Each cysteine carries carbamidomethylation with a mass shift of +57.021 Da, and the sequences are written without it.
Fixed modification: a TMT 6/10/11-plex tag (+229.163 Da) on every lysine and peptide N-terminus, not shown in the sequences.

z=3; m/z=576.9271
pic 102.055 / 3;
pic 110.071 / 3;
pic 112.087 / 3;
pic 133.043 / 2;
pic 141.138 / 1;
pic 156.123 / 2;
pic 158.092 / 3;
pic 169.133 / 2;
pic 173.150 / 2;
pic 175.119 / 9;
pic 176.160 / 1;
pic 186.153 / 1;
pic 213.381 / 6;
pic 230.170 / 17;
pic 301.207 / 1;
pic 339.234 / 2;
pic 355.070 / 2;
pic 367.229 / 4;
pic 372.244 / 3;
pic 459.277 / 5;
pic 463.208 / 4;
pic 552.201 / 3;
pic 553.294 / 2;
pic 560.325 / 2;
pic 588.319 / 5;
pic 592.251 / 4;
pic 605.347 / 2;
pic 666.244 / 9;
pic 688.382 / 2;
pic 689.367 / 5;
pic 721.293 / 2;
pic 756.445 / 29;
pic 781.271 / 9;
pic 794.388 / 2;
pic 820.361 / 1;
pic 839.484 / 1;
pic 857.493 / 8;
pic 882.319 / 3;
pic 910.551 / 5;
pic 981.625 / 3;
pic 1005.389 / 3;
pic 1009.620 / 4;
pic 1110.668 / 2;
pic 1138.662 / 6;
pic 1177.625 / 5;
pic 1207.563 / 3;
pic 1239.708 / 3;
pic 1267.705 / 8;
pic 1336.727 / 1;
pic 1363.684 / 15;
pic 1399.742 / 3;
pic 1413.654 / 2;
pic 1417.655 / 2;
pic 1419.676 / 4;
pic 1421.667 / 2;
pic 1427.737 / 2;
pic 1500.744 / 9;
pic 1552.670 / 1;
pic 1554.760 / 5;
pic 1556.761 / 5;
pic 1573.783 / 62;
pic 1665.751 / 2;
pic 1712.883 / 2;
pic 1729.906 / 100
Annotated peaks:
- y1, 175.119
- y4, 552.201
- y5, 666.244
- b1, 301.207
- b2, 372.244
- b3, 459.277
- b4, 588.319
- y1-NH3, 158.092
- a4, 560.325
- imm E, 102.055
- imm R-NH3, 112.087
- imm C(cam), 133.043
- tag ion, 230.170
Sequences that fit: {"AASEM[Oxidation]LTNNCCGR": "90%"}
Calculated mass: 1727.7592 Da
Precursor mass error: +0.1 ppm
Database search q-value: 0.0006
Protein: Transmembrane protease serine 11B (TMPRSS11B, Q86T26)
Residues: 161-173
Measured neutral mass: 1727.759 Da

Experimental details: The sample comes from Homo sapiens. Digestion of the proteins employed trypsin. Mass spectrometer: Q Exactive HF-X. Fragment peaks have been charge-reduced to 1+ wherever their charge could be determined.